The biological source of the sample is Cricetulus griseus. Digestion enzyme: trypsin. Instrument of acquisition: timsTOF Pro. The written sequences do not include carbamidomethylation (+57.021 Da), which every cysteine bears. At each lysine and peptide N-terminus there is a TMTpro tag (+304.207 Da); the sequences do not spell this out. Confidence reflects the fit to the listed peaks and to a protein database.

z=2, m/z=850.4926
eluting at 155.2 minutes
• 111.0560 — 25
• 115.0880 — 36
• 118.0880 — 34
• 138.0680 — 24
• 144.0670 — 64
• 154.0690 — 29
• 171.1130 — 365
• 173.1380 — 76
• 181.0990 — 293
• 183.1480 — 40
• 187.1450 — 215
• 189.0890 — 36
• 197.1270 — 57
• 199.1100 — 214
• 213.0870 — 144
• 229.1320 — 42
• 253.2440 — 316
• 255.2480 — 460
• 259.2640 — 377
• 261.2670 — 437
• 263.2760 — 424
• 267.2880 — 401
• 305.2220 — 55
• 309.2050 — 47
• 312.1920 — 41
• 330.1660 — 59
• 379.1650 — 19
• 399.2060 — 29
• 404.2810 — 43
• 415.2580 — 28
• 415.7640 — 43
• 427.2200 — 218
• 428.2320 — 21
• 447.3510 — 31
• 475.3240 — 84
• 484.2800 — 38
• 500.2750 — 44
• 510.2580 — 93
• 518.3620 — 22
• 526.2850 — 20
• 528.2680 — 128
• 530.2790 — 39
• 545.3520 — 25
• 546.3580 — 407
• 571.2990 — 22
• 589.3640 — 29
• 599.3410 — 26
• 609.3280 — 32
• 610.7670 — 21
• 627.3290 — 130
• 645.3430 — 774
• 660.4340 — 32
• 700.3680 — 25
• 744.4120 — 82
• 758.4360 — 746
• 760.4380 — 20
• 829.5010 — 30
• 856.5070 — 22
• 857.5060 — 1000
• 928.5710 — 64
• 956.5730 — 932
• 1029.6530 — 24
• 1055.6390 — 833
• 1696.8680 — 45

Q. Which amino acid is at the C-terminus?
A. Valine, written V.

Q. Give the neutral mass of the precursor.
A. Mass (neutral) 1698.971 Da, computed as (m/z − 1.00728) × 2.

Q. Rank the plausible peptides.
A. VAAPDVVVPTLDTV
Estimated confidence: 99%

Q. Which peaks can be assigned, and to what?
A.
  118.0880 y1
  645.3430 y6
  744.4120 y7
  404.2810 b1
  475.3240 b2
  546.3580 b3
  758.4360 b5
  857.5060 b6
  956.5730 b7
  1055.6390 b8
  530.2790 y5-H2O
  627.3290 y6-H2O
  518.3620 a3
  197.1270 VP internal
  213.0870 PD internal
  312.1920 PTL internal
  330.1660 TLD internal
  427.2200 PTLD internal
  528.2680 PTLDT internal

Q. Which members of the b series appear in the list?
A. b1, b2, b3, b5, b6, b7 and b8.

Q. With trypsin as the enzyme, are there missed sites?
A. None were missed.